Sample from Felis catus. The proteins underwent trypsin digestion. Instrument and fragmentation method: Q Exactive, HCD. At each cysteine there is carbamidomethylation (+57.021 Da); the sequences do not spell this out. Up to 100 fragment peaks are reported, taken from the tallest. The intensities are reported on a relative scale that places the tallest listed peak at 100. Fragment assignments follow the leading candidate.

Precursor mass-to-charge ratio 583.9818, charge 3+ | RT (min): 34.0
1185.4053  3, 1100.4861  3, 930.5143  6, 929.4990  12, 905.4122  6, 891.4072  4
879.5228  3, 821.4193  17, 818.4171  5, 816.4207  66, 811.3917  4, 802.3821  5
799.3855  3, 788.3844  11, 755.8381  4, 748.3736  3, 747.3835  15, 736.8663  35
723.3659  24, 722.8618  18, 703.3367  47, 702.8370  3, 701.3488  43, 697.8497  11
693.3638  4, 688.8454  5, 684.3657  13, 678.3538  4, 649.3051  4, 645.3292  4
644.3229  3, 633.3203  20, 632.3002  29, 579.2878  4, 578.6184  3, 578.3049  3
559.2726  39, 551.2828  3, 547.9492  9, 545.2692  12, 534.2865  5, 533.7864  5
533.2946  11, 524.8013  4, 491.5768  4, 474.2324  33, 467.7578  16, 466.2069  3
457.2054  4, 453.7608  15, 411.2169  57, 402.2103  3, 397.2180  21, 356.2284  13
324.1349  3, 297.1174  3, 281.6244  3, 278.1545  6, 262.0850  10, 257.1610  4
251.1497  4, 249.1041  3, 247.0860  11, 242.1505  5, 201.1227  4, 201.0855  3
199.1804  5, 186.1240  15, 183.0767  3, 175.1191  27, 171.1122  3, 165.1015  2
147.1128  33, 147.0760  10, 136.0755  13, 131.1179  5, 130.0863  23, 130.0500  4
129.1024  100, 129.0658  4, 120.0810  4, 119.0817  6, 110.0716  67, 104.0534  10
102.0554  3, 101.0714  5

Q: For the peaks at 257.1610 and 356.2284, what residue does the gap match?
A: The gap is 99.0674, which matches valine (V), residue mass 99.0684.

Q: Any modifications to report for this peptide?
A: No, none to report.

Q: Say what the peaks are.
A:
mz,ion
101.07,a_2
102.06,immonium E
110.07,immonium H
120.08,b_3-H2O^2
129.07,b_2
175.12,y_1
183.08,internal EA-H2O
186.12,internal GK
201.09,internal EA
251.15,internal HI
257.16,b_3
356.23,b_4
402.21,b_8-H2O^2
411.22,b_8^2
457.21,y_4-NH3
466.21,internal EAQH
467.76,b_9^2
474.23,y_4
533.79,y_10^2
534.29,y_10^2 13C
545.27,y_5
578.30,p-NH3^3
632.30,y_6
684.37,b_7
688.85,y_13-H2O^2
697.85,y_13^2
703.34,y_7
747.38,y_14^2
799.39,y_8-NH3
816.42,y_8
821.42,b_8
929.50,y_9

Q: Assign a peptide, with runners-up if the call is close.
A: AGKVEAQHILASAPSDR (high, 99%)